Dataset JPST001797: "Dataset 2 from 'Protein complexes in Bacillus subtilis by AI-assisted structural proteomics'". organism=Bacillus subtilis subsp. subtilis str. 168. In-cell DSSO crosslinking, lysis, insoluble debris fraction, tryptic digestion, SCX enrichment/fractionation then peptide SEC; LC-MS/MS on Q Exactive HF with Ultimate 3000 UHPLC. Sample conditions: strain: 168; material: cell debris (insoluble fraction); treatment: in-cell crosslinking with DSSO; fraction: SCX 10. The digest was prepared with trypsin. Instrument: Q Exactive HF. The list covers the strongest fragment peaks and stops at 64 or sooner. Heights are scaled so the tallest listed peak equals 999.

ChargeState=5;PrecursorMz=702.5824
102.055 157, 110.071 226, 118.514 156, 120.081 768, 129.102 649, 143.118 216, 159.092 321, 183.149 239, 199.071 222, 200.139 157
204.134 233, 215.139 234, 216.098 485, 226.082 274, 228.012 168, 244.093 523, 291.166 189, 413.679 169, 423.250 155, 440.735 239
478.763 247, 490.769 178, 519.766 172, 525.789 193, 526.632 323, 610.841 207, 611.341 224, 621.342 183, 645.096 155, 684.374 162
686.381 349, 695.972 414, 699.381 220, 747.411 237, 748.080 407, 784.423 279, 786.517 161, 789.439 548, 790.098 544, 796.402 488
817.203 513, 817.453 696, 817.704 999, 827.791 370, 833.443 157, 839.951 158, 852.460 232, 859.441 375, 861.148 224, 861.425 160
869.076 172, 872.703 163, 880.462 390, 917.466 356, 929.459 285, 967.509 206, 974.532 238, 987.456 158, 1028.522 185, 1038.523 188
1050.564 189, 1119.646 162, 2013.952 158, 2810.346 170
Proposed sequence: NELDKVTEVLQTPDHVLPLFGLAVGHPANLSGK - good, 90%
Formula: C158H254N42O48 | Monoisotopic mass: 3507.8726 Da | Precursor error: +0.9 ppm | Cleavages seen: 13 of 32 | From protein: FMN reductase (NADPH) (nfrA1, P39605) | Taxon: Bacillus subtilis | Measured neutral mass: 3507.876 Da | Residues whose order the peaks leave open: N1-E2, L3-E8, T12-L17, P18-L19, G21-L22, A23-V24, G25-H26, P27-L30, G32-K33
Fragment assignments: 120.081 = immonium F, 129.102 = y1-18, 789.439 = y16^2, 790.098 = y23^3, 244.093 = b2, 216.098 = a2, 880.462 = y9, 827.791 = y24^3, 686.381 = y7, 526.632 = y16^3, 929.459 = b8, 226.082 = b2-18, 440.735 = y9^2, 747.411 = y22^3, 204.134 = y2, 110.071 = immonium H, 611.341 = y13^2+i, 610.841 = y13^2, 525.789 = y11^2, 1050.564 = y11, 291.166 = y3, 1028.522 = b9, 684.374 = y14^2, 102.055 = immonium E